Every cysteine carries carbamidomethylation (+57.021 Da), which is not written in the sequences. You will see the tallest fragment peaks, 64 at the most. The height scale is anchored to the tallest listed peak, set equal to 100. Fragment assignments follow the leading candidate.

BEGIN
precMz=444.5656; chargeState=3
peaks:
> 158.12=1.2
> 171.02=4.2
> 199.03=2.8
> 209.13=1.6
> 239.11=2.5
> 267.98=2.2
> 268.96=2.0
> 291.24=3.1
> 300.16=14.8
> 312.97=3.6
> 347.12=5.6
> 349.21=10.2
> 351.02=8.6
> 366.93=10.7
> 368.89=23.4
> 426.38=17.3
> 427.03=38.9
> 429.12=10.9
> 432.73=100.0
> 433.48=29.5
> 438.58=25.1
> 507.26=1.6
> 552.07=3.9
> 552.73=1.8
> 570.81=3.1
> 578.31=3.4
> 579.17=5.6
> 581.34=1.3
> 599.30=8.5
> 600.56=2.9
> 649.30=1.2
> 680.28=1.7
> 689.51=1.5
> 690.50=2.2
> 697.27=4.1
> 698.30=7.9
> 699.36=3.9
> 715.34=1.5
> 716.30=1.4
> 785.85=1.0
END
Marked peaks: 291.24 [y5-H2O++], 300.16 [y5++], 349.21 [b3-H2O], 366.93 [b3 or b6++], 368.89 [y6++], 432.73 [y7++], 438.58 [prec-H2O+++], 552.07 [y9++], 578.31 [b5-H2O], 599.30 [y5]
Peptide matches:
1) QTHTKHPTPER (firm, 99%)
PTMs: none
Formula: C56H90N20O18
Precursor mass error: +0.6 ppm
Intensity explained: 54%
Bonds covered: 4 of 10
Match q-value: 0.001
From protein: E3 ubiquitin-protein ligase RNF168 (RNF168, Q8IYW5)
Order not shown by the fragments: Q1-T2, H3-T4, P7-R11

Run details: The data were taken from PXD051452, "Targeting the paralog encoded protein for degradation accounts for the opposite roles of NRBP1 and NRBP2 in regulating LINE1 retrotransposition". Origin (species): Homo sapiens. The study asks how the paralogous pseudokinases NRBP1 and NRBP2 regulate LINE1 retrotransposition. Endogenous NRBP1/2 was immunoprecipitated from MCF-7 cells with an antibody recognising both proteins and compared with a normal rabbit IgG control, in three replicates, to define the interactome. Recorded for this sample: strain: MCF-7; material: cells; extract: immunoprecipitate, in-gel trypsin digest. Cleaved with trypsin. Fragment m/z values are accurate only to about 0.5.